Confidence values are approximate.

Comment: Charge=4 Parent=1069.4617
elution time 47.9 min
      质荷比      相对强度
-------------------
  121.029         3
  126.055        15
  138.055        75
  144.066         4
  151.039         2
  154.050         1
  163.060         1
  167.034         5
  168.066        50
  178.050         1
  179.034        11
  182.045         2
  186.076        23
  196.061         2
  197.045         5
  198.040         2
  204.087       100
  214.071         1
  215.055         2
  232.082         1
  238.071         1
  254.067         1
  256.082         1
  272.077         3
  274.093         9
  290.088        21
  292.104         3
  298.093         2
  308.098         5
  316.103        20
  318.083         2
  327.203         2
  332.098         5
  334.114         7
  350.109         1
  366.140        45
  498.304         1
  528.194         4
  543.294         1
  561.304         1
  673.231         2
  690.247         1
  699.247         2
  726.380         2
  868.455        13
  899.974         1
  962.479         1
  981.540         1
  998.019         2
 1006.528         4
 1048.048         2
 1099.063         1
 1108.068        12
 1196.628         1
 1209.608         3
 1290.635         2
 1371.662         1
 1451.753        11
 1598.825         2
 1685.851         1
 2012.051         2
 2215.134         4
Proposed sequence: VN[+2261.7939]LSFPSAQSLPASDTHLK selected as M+1
ID confidence: highly likely, 90%
Modifications: an N-glycan of composition HexNAc5Hex4NeuAc1NeuGc1 on N2
Cleavages seen: 8 of 18
Protein match: Pregnancy zone protein (Pzp, Q61838)
Protein positions: 567-585
Species: Mus musculus
Interpreted peaks:
y4	498.30
y8	868.46
y9	981.54
y11	1196.63
y14	1451.75
y14^2	726.38
y15	1598.83
y16	1685.85
y17^2	899.97
b3	327.20
b5	561.30
b5-H2O	543.29
oxonium HexNAc fragment	138.06
oxonium HexNAc fragment	144.07
oxonium HexNAc-2H2O	168.07
oxonium HexNAc-H2O	186.08
oxonium HexNAc	204.09
oxonium NeuAc-H2O	274.09
oxonium NeuGc-H2O	290.09
oxonium NeuAc	292.10
oxonium NeuGc	308.10
oxonium HexHexNAc	366.14
oxonium Hex2HexNAc	528.19
Y0^2	1006.53
Y1^2	1108.07
Y2^2	1209.61
Y3^2	1290.64
Y4^2	1371.66
Y0	2012.05
Y1	2215.13

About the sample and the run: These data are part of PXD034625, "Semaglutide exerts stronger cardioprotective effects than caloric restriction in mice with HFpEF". Organism(s): Mus musculus. Sample conditions: material: blood plasma. The peptides come from proteins digested with trypsin. Spectra were acquired by HCD fragmentation.